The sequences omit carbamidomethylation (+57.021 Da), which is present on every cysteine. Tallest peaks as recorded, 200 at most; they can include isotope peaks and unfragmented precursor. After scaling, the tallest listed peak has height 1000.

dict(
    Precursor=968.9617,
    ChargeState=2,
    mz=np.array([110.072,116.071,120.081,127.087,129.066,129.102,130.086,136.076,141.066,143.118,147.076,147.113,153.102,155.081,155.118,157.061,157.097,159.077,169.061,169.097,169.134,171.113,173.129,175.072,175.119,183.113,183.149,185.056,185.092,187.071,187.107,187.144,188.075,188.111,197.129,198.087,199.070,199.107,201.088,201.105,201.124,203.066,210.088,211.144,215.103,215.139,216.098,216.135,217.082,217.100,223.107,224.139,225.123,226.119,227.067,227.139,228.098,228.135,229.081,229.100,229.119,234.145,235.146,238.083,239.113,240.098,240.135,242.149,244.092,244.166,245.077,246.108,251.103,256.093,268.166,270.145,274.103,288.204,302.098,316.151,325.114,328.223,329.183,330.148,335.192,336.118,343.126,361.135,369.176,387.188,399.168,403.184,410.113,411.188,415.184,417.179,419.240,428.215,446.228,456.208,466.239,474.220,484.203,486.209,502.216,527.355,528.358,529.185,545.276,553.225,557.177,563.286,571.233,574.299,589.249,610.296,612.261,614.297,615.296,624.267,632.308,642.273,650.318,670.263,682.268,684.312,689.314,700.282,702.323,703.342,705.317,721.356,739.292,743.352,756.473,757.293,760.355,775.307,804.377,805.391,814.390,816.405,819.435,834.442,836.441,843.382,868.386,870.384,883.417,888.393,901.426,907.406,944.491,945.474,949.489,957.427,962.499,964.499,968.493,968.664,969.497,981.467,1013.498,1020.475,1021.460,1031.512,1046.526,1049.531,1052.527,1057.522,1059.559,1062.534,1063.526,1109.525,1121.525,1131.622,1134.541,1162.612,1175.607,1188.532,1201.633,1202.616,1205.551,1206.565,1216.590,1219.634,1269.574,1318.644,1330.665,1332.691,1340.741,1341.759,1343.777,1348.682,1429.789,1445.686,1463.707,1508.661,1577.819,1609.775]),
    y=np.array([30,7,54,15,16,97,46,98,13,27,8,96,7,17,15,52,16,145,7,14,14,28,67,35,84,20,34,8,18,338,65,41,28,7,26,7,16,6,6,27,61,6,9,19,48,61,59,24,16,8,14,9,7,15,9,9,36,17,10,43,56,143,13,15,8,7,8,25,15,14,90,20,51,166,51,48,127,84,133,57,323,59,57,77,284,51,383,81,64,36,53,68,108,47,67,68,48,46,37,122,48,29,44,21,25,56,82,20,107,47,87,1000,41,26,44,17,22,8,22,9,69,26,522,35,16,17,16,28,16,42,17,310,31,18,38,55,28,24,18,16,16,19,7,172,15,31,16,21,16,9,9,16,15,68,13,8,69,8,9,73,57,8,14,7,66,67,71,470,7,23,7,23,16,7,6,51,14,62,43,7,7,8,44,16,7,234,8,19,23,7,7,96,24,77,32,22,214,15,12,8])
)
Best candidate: DASSIDEGISQLASPMTSK [0.99]
PTMs: none
Formula: C79H133N21O33S
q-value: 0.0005
Order taken from the database: D1-A2, P15-M16
Explained peaks:
| m/z | ion |
|---|---|
| 129.102 | y1-H2O |
| 130.086 | y1-NH3 |
| 143.118 | GI-CO internal |
| 147.076 | SS-CO internal |
| 147.113 | y1 |
| 157.061 | SS-H2O internal |
| 157.097 | SP-CO internal |
| 159.077 | a2 |
| 169.061 | b2-H2O |
| 171.113 | GI internal |
| 173.129 | SI-CO internal |
| 175.072 | SS internal |
| 183.113 | SI-H2O internal |
| 185.092 | SP internal |
| 187.071 | b2 |
| 188.075 | b2 M+1 |
| 198.087 | SQ-H2O internal |
| 201.105 | PM-CO internal |
| 201.124 | SI internal |
| 216.098 | SQ internal |
| 216.135 | y2-H2O |
| 217.082 | DE-CO internal |
| 217.100 | SQ internal M+1 |
| 227.067 | DE-H2O internal |
| 229.100 | PM internal |
| 229.119 | ID internal |
| 234.145 | y2 |
| 235.146 | y2 M+1 |
| 242.149 | QL internal |
| 245.077 | DE internal |
| 246.108 | a3 |
| 256.093 | b3-H2O |
| 274.103 | b3 |
| 302.098 | DEG internal |
| 316.151 | SID internal |
| 329.183 | ISQ internal |
| 330.148 | PMT internal |
| 335.192 | y3 |
| 343.126 | b4-H2O |
| 361.135 | b4 |
| 387.188 | EGIS internal |
| 403.184 | SSID internal |
| 415.184 | IDEG internal |
| 417.179 | SPMT internal |
| 446.228 | a5 |
| 456.208 | b5-H2O |
| 474.220 | b5 |
| 545.276 | y5-H2O |
| 563.286 | y5 |
| 571.233 | b6-H2O |
| 589.249 | b6 |
| 632.308 | y6-H2O |
| 650.318 | y6 |
| 700.282 | b7-H2O |
| 703.342 | y7-H2O |
| 721.356 | y7 |
| 775.307 | b8 |
| 834.442 | y8 |
| 870.384 | b9-H2O |
| 888.393 | b9 |
| 944.491 | y9-H2O |
| 945.474 | y9-NH3 |
| 962.499 | y9 |
| 1031.512 | y10-H2O |
| 1049.531 | y10 |
| 1162.612 | y11 |
| 1201.633 | y12-H2O |
| 1202.616 | y12-NH3 |
| 1219.634 | y12 |
| 1330.665 | y13-H2O |
| 1348.682 | y13 |
| 1445.686 | y14-H2O |
| 1463.707 | y14 |

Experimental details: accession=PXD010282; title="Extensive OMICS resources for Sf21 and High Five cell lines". The study's record names Spodoptera frugiperda and Trichoplusia ni. Proteolysis was carried out with trypsin. Processing: isotope clusters collapsed and converted to charge 1; other peaks left as measured.